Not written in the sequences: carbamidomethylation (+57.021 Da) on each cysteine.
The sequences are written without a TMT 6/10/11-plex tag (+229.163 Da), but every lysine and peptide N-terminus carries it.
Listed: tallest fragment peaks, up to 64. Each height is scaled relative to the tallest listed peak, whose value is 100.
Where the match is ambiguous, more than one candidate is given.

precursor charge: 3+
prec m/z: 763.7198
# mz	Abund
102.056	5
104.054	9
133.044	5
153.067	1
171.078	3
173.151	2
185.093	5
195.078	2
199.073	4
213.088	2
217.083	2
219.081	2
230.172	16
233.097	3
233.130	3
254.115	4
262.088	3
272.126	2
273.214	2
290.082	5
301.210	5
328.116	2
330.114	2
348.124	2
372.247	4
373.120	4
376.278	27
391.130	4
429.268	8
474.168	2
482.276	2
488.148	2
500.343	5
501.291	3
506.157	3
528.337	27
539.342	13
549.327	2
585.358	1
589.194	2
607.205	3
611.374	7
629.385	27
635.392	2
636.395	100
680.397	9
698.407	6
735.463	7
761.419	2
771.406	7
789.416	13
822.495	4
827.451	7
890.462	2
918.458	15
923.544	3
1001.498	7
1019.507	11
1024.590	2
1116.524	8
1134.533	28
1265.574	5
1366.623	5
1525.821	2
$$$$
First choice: AAGVTCETDMTTSVPYK
Reliability: 99%
PTMs: only the fixed ones; Elemental formula: C92[13C]8H163N21[15N]2O33S2; Explained intensity: 86%; From protein: Universal stress protein (H16_A2161, Q0K9R3); Protein positions: 79-95; Neutral mass: 2288.138 Da; Order not fixed by the main ion series: none
Annotated peaks:
- immonium E, 102.056
- immonium M, 104.054
- immonium C(cam), 133.044
- internal-TD-H2O, 199.073
- internal-TD, 217.083
- intact tag, 230.172
- internal-MT, 233.097
- internal-TC, 262.088
- a1, 273.214
- internal-CE, 290.082
- b1, 301.210
- internal-TDM-H2O, 330.114
- internal-TDM, 348.124
- b2, 372.247
- internal-TCE-H2O, 373.120
- y1, 376.278
- internal-TCE, 391.130
- b3, 429.268
- a4, 500.343
- internal-CETD, 506.157
- b4, 528.337
- y2, 539.342
- b5-H2O, 611.374
- b5, 629.385
- y3, 636.395
- y4, 735.463
- a6, 761.419
- b6-H2O, 771.406
- b6, 789.416
- y5, 822.495
- a7, 890.462
- b7, 918.458
- y6, 923.544
- b8-H2O, 1001.498
- b8, 1019.507
- y7, 1024.590
- b9-H2O, 1116.524
- b9, 1134.533
- b10, 1265.574
- b11, 1366.623

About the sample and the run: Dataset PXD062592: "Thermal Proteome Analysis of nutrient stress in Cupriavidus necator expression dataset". Species: Cupriavidus necator H16. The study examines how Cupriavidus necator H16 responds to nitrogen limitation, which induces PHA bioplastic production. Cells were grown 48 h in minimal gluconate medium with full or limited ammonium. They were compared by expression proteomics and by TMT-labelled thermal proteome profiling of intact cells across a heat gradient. Enzyme used for proteolysis: trypsin. Which instrument? Q Exactive. Processing: isotope clusters collapsed and converted to charge 1; other peaks left as measured.